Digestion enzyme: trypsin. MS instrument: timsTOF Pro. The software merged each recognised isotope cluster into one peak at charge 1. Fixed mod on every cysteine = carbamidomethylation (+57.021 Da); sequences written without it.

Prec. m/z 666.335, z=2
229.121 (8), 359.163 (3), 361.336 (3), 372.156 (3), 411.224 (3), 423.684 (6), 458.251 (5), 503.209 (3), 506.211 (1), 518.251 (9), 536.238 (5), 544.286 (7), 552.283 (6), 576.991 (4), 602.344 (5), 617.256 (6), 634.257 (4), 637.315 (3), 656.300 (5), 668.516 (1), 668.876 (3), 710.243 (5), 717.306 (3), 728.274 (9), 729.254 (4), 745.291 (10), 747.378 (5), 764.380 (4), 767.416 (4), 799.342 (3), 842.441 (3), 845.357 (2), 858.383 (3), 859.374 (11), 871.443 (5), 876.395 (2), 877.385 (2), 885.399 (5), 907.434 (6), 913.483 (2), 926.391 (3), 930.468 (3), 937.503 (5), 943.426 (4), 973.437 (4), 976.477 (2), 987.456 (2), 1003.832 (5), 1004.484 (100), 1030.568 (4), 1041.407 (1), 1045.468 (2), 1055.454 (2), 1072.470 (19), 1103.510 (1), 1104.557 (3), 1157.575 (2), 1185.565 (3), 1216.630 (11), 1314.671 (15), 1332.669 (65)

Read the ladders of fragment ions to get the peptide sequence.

Precursor m/z 666.335 at 2+ works out to 1330.655 Da neutral mass.

Here is the y series, read from the C-terminus and starting from water plus a proton (19.018):
y? 907.434: +888.416 = a gap, left open
y? 1004.484: +97.050 = P
y? 1216.630: +212.146 = perhaps L/I + V (order unknown)
Beyond the last y ion, up to the whole peptide (MH+): 115.03 = D

From the N-terminus, the b series, with one proton (1.007) as its origin:
b2 229.121: +228.114 = perhaps D + L/I, or E + V (order unknown)
b? 943.426: +714.305 = a gap, left open
b? 1072.470: +129.044 = E
b? 1185.565: +113.095 = L/I
Going from the last b ion to the whole peptide (MH+ minus water): 128.09 = K

Between the cleavages of b 229.121 and y 1216.630, by the precursor mass: 113.08 = L/I
Between the cleavages of b 229.121 and y 1004.484, by the precursor mass: 99.06 = V
Between the cleavages of b 943.426 and y 907.434, by the precursor mass: 518.19 = a gap, left open

That gives DLVP(518.19 Da)ELK; these steps do not settle the rest. L = Leu or Ile.

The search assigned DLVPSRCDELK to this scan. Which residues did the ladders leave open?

The gap of 518.19 is SRC(+57.02)D, calculated 518.191.
Whole peptide: calculated 1330.655 Da, measured 1330.655.

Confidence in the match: 0.99
Assigned peaks: 229.121 b2, 552.283 y9++, 745.291 PSRCDE internal, 907.434 y7, 926.391 b8-NH3, 943.426 b8, 987.456 y8-NH3, 1004.484 y8, 1055.454 b9-NH3, 1072.470 b9, 1185.565 b10, 1216.630 y10